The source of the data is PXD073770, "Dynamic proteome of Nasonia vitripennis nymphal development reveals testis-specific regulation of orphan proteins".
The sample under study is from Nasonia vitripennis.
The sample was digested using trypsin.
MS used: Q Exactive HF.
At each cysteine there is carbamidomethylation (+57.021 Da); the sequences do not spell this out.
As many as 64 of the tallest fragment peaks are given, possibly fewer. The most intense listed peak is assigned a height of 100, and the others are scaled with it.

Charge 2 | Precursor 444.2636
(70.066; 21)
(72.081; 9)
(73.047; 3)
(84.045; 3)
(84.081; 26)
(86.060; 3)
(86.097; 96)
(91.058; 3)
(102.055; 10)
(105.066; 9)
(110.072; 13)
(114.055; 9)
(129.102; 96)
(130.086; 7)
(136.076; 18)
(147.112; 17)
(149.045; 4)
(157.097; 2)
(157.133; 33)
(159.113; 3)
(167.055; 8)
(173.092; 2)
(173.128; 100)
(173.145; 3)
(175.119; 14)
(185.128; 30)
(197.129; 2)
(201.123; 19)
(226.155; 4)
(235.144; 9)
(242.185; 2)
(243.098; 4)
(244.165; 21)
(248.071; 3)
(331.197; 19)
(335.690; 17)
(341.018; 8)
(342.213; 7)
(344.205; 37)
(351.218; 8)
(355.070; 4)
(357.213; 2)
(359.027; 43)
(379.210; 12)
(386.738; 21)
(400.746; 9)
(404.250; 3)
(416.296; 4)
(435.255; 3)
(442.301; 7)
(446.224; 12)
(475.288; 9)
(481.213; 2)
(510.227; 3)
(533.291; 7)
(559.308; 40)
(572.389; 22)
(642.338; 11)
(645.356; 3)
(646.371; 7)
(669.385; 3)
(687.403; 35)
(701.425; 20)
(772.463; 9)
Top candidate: SLKIDSPK
Assignment confidence: 0.99
Formula: C39H70N10O13; Organism: Nasonia vitripennis; Stretches of unproven order: none
What each peak is: 147.11: y1 | 244.17: y2 | 331.20: y3 | 446.22: y4 | 559.31: y5 | 687.40: y6 | 344.21: y6++ | 400.75: y7++ | 201.12: b2 | 442.30: b4 | 129.10: y1-H2O | 130.09: y1-NH3 | 226.16: y2-H2O | 335.69: y6-NH3++ | 173.13: a2 | 435.26: parent-H2O++ | 242.19: int LK | 357.21: int KID | 70.07: immonium P | 84.08: immonium K-NH3 | 86.10: immonium L/I